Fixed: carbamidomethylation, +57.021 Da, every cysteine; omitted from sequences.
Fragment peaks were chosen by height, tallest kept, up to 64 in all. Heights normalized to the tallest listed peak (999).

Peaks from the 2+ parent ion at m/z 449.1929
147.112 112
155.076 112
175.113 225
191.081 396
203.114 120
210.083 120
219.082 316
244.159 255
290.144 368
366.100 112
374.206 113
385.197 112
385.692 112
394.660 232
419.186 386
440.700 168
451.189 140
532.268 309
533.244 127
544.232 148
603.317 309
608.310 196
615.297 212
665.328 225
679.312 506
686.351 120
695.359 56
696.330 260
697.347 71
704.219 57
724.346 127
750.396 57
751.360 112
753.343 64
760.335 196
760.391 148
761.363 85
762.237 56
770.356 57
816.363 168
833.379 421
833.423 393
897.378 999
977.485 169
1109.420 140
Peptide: M[Oxidation]AM[Oxidation]IEDR
Match confidence: 98%
Modifications: oxidation on M1 and oxidation on M3; Elemental formula: C34H60N10O14S2; Error: -2.2 ppm; Share of listed intensity explained: 31%; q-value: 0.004; Neutral mass: 896.371 Da; Residues whose order the peaks leave open: M1-A2, D6-R7
Identified fragments: 219.08: b2; 290.14: y2; 419.19: y3; 532.27: y4; 679.31: y5; 897.38: precursor

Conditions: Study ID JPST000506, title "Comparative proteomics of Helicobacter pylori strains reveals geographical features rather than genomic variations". Experimental condition: organism: Helicobacter pylori. The sample was digested using trypsin.